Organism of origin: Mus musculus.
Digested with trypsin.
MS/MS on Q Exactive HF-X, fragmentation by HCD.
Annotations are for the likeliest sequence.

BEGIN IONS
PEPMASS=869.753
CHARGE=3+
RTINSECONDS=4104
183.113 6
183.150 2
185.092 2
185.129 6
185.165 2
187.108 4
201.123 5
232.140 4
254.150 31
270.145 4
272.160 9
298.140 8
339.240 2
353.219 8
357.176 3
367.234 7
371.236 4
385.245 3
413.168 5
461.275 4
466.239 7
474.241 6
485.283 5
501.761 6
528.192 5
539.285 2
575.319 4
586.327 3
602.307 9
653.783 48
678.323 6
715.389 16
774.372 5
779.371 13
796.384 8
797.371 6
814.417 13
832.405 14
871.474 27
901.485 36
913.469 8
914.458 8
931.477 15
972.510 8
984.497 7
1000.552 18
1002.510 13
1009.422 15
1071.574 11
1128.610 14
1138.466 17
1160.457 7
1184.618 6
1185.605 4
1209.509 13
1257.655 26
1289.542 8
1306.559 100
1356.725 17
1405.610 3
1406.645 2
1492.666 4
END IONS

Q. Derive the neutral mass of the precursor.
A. 2606.237 Da, found by subtracting 1.00728 from the m/z and multiplying the difference by 3.

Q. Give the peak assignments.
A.
- 461.275: y4
- 575.319: y5 +N
- 678.323: y6 +C
- 779.371: y7 +T
- 1009.422: y9 +DD
- 1138.466: y10 +E
- 1209.509: y11 +A
- 1306.559: y12 +P
- 653.783: y12 2+
- 1405.610: y13 +V
- 1492.666: y14 +S
- 187.108: b2 +VS
- 832.405: b8
- 931.477: b9 +V
- 1002.510: b10 +A
- 1289.542: y12-NH3
- 270.145: b3-H2O
- 913.469: b9-H2O
- 914.458: b9-NH3
- 984.497: b10-H2O
- 1184.618: b12-H2O
- 1185.605: b12-NH3
- 183.113: int. SL-H2O
- 185.129: int. AL
- 201.123: int. SL
- 254.150: int. ALS-H2O
- 272.160: int. ALS
- 298.140: int. PAE
- 413.168: int. PAED
- 528.192: int. PAEDD

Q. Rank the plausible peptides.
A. VSTTENSLVALSVPAEDDTCNSQVK
Estimated confidence: very strong, 99%

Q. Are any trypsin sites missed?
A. Zero.